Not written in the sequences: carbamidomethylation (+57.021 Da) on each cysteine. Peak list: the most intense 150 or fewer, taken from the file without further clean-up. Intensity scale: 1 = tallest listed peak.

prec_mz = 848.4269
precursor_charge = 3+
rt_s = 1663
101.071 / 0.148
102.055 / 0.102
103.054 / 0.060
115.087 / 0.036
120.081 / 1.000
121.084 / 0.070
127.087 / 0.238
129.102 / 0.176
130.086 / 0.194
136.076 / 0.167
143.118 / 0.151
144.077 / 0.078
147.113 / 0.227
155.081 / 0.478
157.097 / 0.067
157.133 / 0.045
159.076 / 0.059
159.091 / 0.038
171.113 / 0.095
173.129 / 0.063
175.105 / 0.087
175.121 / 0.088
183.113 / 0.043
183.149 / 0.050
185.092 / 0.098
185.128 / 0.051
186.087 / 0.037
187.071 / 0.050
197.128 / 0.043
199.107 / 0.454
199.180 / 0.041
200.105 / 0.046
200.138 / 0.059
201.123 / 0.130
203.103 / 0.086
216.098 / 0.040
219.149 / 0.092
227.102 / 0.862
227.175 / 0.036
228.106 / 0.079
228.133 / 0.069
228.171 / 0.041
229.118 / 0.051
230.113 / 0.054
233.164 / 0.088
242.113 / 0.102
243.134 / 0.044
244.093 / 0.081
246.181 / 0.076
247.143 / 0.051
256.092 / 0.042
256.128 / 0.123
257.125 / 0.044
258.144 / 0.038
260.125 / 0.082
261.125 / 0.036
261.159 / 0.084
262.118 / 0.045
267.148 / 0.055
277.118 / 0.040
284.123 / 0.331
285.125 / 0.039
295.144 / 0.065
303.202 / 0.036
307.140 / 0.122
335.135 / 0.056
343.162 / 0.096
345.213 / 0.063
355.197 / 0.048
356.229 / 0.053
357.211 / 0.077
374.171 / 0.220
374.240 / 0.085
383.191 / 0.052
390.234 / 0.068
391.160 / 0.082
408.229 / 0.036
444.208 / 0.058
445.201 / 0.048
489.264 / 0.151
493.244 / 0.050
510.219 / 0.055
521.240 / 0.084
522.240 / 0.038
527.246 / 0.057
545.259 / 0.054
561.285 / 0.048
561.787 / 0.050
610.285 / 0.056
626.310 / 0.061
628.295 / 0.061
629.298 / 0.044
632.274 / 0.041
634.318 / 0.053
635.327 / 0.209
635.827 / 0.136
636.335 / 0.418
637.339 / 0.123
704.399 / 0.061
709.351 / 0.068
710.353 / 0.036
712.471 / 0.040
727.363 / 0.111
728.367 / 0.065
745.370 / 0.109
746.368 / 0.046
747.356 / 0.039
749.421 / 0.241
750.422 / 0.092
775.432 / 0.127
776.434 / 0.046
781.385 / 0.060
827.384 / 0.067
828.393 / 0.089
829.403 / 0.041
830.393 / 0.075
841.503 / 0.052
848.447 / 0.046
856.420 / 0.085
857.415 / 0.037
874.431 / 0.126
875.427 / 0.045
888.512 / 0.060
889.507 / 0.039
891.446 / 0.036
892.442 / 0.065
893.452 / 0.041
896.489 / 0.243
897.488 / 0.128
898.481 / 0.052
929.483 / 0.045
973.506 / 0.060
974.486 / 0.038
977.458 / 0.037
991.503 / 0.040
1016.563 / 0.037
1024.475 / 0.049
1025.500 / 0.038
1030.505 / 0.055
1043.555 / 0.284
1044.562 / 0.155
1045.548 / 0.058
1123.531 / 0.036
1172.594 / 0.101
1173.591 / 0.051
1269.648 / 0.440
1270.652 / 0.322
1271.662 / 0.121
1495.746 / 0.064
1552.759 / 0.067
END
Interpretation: TTGIGDTVFVGPEPEFFIFDQVK [0.99]
PTMs: none; Formula: C120H175N25O36; Explained intensity: 76%; Bonds covered: 17 of 22; Measured neutral mass: 2542.259 Da; Order not fixed by the main ion series: I4-D6, T7-V8, P12-E13
Fragment annotation: 101.071: imm Q, 102.055: imm E, 120.081: imm F, 121.084: imm F isotope, 127.087: internal GP-CO, 129.102: y1-H2O, 130.086: y1-NH3, 143.118: internal GI-CO, 147.113: y1, 155.081: internal GP, 157.097: internal VG, 159.076: internal TG, 171.113: internal GI, 173.129: internal TV-CO, 175.105: a2, 183.113: internal TV-H2O, 185.092: b2-H2O, 199.107: internal PE-CO, 200.138: internal QV-CO, 201.123: internal TV, 203.103: b2, 216.098: internal DQ-CO, 219.149: internal VF-CO, 227.102: internal PE, 228.106: internal PE isotope, 228.133: internal QV, 228.171: y2-H2O, 233.164: internal FI-CO, 242.113: b3-H2O, 244.093: internal DQ, 246.181: y2, 247.143: internal VF, 260.125: b3, 261.159: internal FI, 267.148: internal FF-CO, 277.118: internal EF, 284.123: internal GPE, 285.125: internal GPE isotope, 295.144: internal FF, 343.162: internal DQV, 355.197: b4-H2O, 356.229: y3-H2O, 357.211: y3-NH3, 374.171: internal PEF, 374.240: y3, 383.191: internal VGPE, 391.160: internal FDQ, 408.229: internal FFI, 489.264: y4, 521.240: internal PEFF, 522.240: internal PEFF isotope, 527.246: b6-H2O, 545.259: b6, 628.295: b7-H2O, 629.298: b7-H2O isotope, 635.327: y10++, 635.827: y10++ isotope, 636.335: y5, 637.339: y5 isotope, 727.363: b8-H2O, 728.367: b8-H2O isotope, 745.370: b8, 746.368: b8 isotope, 749.421: y6, 750.422: y6 isotope, 874.431: b9-H2O, 875.427: b9-H2O isotope, 891.446: y15-NH3++, 892.442: b9, 893.452: b9 isotope, 896.489: y7, 897.488: y7 isotope, 973.506: b10-H2O, 991.503: b10, 1043.555: y8, 1044.562: y8 isotope, 1172.594: y9, 1173.591: y9 isotope, 1269.648: y10, 1270.652: y10 isotope, 1271.662: y10 2nd isotope, 1495.746: y12, 1552.759: y13

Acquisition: enzyme=trypsin. Instrument: Q Exactive HF; fragmentation: HCD.